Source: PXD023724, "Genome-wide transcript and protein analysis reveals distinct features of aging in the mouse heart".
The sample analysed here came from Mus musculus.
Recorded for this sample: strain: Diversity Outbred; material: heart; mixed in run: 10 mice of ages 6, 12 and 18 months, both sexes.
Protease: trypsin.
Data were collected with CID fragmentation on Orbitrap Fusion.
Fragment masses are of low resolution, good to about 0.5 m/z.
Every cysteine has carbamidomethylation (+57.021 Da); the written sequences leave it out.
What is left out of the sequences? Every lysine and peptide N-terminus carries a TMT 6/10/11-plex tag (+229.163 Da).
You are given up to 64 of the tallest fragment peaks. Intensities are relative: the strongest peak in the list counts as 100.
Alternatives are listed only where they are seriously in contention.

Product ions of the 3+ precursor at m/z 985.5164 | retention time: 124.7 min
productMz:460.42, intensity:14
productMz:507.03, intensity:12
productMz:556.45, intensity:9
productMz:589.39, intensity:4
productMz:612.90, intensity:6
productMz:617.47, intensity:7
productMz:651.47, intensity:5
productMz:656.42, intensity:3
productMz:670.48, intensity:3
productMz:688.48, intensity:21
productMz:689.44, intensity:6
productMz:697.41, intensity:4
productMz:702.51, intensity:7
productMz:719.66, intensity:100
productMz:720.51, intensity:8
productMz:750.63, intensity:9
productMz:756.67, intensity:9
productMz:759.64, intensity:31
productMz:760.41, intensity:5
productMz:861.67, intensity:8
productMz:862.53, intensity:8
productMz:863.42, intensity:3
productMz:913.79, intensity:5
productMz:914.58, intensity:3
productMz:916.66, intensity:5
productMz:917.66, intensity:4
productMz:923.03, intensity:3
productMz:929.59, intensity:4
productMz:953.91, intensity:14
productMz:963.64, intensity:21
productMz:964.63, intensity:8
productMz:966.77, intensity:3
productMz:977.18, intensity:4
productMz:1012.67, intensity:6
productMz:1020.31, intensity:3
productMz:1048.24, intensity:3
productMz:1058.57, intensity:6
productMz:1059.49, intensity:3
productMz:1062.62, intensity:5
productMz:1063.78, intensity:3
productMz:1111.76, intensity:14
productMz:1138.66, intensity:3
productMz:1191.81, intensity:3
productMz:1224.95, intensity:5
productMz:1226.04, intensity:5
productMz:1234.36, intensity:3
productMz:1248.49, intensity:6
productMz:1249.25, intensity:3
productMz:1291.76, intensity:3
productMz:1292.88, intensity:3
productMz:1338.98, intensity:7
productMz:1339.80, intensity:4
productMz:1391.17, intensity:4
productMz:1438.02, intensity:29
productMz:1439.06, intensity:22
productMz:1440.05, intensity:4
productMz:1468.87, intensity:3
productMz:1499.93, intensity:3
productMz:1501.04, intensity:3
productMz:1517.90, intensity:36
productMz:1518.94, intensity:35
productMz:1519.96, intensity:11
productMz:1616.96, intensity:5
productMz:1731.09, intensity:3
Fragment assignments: 460.42 = y4; 589.39 = y5 +E; 702.51 = y6 +L; 862.53 = y7 +C; 963.64 = y8 +T; 1062.62 = y9 +V; 1291.76 = y11 +TQ; 1517.90 = y13 +PE; 759.64 = y13^2; 1616.96 = y14 +V; 1731.09 = y15 +N; 617.47 = b4; 688.48 = b5 +A; 1012.67 = b8 +PQV; 507.03 = b8^2; 1111.76 = b9 +V; 556.45 = b9^2; 1224.95 = b10 +L; 1338.98 = b11 +N; 1438.02 = b12 +V; 719.66 = b12^2; 1248.49 = b21^2; 750.63 = y13-H2O^2; 670.48 = b5-H2O; 689.44 = b5+i; 863.42 = y7+i; 964.63 = y8+i; 1063.78 = y9+i; 1226.04 = b10+i; 1339.80 = b11+i; 1439.06 = b12+i; 1518.94 = y13+i
Best match: STQAAPQVVLNVPETQVTCLEN(+0.98)GLR (strong, 90%)
Molecular formula: C123[13C]4H213N34[15N]O43S
Calculated mass: 2953.5382 Da
Precursor mass error: -3.7 ppm
Intensity explained: 75%
Bonds covered: 14 of 24
Neutral mass: 2953.527 Da
Stretches of unproven order: S1-A4, P6-V8, P13-E14, T15-Q16, N22-R25